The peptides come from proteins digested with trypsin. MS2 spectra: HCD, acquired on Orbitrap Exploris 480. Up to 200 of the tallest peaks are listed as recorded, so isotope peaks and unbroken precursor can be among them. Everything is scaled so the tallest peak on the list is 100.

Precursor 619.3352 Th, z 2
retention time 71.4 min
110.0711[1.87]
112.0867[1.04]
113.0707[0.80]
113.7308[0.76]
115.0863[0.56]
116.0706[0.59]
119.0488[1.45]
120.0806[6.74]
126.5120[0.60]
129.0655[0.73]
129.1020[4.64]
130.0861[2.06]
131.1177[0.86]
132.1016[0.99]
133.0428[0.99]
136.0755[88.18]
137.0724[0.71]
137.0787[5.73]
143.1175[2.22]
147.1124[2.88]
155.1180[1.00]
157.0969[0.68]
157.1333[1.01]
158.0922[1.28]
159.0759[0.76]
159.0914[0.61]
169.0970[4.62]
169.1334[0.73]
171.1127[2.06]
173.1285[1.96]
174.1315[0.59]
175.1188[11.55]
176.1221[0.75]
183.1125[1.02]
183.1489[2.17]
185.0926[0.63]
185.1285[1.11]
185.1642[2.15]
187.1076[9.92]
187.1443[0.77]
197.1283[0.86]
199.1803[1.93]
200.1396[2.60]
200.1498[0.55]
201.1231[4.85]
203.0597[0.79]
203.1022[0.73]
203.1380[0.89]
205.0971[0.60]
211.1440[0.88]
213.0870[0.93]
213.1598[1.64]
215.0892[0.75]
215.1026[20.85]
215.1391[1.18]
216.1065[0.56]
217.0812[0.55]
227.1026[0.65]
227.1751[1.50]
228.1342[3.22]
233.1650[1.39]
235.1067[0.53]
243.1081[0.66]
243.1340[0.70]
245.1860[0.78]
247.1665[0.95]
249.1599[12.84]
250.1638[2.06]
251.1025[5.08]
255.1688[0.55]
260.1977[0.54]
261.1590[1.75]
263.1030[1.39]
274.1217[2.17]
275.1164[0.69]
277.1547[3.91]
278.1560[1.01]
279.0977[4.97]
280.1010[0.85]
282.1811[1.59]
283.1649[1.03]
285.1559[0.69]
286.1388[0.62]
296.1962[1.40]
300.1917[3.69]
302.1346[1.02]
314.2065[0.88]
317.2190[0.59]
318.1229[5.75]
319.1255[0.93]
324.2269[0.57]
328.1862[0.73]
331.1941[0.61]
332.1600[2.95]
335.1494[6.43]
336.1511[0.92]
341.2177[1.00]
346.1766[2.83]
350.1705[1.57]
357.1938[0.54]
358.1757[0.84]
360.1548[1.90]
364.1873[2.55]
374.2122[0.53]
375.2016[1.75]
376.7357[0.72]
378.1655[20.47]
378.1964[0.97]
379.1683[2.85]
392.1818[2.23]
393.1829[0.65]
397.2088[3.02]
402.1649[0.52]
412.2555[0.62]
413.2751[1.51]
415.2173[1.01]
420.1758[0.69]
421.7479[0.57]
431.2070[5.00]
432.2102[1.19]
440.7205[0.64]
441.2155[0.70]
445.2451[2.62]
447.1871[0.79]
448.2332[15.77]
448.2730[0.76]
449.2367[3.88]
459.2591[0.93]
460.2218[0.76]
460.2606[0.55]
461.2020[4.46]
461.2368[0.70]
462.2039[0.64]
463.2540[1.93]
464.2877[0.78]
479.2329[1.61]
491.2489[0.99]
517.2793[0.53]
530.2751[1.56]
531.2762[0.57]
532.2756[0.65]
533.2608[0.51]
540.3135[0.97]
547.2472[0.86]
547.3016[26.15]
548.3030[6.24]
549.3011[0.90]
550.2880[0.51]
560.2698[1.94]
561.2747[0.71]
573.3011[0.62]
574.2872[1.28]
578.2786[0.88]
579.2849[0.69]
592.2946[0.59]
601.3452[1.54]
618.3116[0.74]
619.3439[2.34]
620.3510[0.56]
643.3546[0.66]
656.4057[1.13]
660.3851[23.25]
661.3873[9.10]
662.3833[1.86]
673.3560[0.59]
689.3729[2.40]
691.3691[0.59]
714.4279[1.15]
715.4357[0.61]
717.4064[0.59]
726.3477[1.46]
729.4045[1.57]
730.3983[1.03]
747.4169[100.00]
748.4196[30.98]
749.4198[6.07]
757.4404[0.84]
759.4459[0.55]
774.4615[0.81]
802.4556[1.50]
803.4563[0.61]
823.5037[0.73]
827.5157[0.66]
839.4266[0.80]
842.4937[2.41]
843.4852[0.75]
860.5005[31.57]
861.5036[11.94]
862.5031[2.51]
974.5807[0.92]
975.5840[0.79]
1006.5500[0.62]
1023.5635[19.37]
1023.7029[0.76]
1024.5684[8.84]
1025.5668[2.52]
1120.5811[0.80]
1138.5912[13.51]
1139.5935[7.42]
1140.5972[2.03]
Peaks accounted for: [(747.4169, "y6"), (136.0755, "Imm-Y"), (860.5005, "y7"), (748.4196, "y6 13C"), (547.3016, "y4"), (660.3851, "y5"), (215.1026, "b2"), (378.1655, "b3"), (1023.5635, "y8"), (448.2332, "y3"), (1138.5912, "y9"), (249.1599, "int. YL-CO"), (861.5036, "y7 13C"), (175.1188, "y1"), (187.1076, "a2"), (661.3873, "y5 13C"), (1024.5684, "y8 13C"), (1139.5935, "y9 13C"), (335.1494, "y2"), (548.3030, "y4 13C"), (749.4198, "y6 13C2"), (318.1229, "y2-NH3"), (137.0787, "Imm-Y 13C"), (251.1025, "int. DY-CO"), (431.2070, "y3-NH3"), (279.0977, "int. DY"), (201.1231, "int. LS"), (277.1547, "int. YL"), (449.2367, "y3 13C"), (300.1917, "int. SLV"), (379.1683, "b3 13C"), (346.1766, "int. YLS-H2O"), (364.1873, "int. YLS"), (1025.5668, "y8 13C2"), (862.5031, "y7 13C2"), (842.4937, "y7-H2O"), (392.1818, "int. DYL"), (274.1217, "int. LC[+57.0215]"), (185.1642, "int. LV-CO"), (250.1638, "int. YL-CO 13C"), (1140.5972, "y9 13C2"), (173.1285, "int. LS-CO"), (560.2698, "b5-H2O"), (463.2540, "a4"), (360.1548, "b3-H2O"), (213.1598, "int. LV"), (282.1811, "int. SLV-H2O"), (729.4045, "y6-H2O"), (350.1705, "a3"), (530.2751, "y4-NH3"), (413.2751, "int. LSLV"), (296.1962, "int. LSL-H2O"), (158.0922, "y1-NH3"), (432.2102, "y3-NH3 13C"), (112.0867, "Imm-R-NH3"), (183.1125, "int. LS-H2O"), (278.1560, "int. YL 13C"), (491.2489, "b4"), (133.0428, "Imm-C(cam)"), (319.1255, "y2-NH3 13C"), (336.1511, "y2 13C"), (549.3011, "y4 13C2"), (578.2786, "b5"), (314.2065, "int. LSL"), (280.1010, "int. DY 13C"), (1120.5811, "y9-H2O"), (176.1221, "y1 13C"), (561.2747, "b5-H2O 13C"), (579.2849, "b5 13C"), (643.3546, "y5-NH3"), (393.1829, "int. DYL 13C"), (174.1315, "int. LS-CO 13C"), (691.3691, "b6"), (673.3560, "b6-H2O"), (421.7479, "y7-H2O++"), (531.2762, "y4-NH3 13C"), (216.1065, "b2 13C"), (374.2122, "y6++"), (550.2880, "a5")]
Match: VDYLSLVLC[+57.0215]R (almost certain)
Formula: C55H92N14O16S
Calculated mass: 1236.6536 Da
Precursor error: +1.8 ppm
Matched intensity: 81%
Bond coverage: 9 of 9
Precursor neutral mass: 1236.656 Da
Order taken from the database: none